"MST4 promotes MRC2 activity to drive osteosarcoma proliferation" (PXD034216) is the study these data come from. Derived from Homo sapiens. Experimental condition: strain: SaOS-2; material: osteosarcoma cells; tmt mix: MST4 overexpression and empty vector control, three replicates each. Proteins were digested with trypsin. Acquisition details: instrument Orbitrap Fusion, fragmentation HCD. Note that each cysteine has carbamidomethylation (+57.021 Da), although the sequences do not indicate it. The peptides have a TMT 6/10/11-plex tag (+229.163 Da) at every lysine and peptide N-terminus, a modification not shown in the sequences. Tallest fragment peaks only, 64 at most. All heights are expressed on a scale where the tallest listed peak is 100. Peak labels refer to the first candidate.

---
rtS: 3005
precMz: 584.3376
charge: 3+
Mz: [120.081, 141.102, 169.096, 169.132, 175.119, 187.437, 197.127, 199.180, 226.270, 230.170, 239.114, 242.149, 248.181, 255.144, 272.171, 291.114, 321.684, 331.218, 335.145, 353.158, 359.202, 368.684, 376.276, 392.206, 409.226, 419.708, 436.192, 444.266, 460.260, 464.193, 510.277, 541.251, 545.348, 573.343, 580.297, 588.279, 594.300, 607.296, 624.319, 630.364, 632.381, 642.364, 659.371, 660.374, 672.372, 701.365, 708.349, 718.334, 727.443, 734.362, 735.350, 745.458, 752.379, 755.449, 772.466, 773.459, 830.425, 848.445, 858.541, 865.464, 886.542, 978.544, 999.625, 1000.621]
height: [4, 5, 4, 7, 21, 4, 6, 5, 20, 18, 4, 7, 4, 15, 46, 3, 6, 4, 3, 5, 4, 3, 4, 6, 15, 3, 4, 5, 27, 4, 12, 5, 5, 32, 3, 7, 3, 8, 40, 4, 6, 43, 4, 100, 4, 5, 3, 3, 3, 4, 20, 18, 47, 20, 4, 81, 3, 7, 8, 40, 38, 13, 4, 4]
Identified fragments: 175.12: y1 +R, 272.17: y2 +P, 409.23: y3 +H, 510.28: y4 +T, 624.32: y5 +N, 752.38: y6 +Q, 865.46: y7 +L, 978.54: y8 +L, 331.22: b1 +T, 460.26: b2 +E, 573.34: b3 +L, 660.37: b4 +S, 773.46: b5 +L, 886.54: b6 +L, 999.63: b7 +L, 255.14: y2-NH3, 392.21: y3-NH3, 607.30: y5-NH3, 734.36: y6-H2O, 735.35: y6-NH3, 642.36: b4-H2O, 755.45: b5-H2O, 545.35: a3, 632.38: a4, 239.11: int. TH, 242.15: int. LQ, 335.15: int. NTH-H2O, 353.16: int. NTH, 230.17: cleaved tag, 1000.62: b7 isotope
Call: TELSLLLQNTHPR (99%)
Modifications: only the fixed ones
Chemical formula: C74[13C]4H132N21[15N]O23
Precursor error: -1.7 ppm
Cleavages seen: 12 of 12
Source protein: E3 ubiquitin-protein ligase RNF31 (RNF31, Q96EP0)
Organism: Homo sapiens
Stretches of unproven order: none